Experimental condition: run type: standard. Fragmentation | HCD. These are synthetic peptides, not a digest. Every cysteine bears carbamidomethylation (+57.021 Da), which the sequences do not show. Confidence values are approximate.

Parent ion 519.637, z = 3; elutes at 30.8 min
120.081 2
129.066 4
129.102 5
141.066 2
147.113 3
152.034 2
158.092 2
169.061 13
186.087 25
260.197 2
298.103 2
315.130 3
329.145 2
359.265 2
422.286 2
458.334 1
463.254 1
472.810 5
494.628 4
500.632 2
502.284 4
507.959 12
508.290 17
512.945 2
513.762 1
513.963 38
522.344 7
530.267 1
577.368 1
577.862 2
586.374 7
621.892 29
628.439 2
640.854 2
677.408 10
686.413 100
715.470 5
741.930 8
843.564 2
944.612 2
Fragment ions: y1-H2O+ at 129.102, y1+ at 147.113, a2+ at 158.092, b2-NH3+ at 169.061, b2+ at 186.087, y2+ at 260.197, b3-NH3+ at 298.103, b3+ at 315.130, internal QEA at 329.145, y3+ at 359.265, y8++ at 422.286, y4+ at 458.334, y9++ at 472.810, y14+++ at 500.632, precursor-NH3+++ at 513.963, y10++ at 522.344, y11-H2O++ at 577.368, y11-NH3++ at 577.862, y11++ at 586.374, y12++ at 621.892, y6+ at 628.439, y13-H2O++ at 677.408, y13++ at 686.413, y7+ at 715.470, y14-NH3++ at 741.930, y8+ at 843.564, y9+ at 944.612
Suggested sequence: GQEAQVTKSGLVVLK (0.99)
Modified residues: none
Chemical formula: C68H121N19O22
Intensity explained: 84%
Backbone bonds with an ion: 13 of 14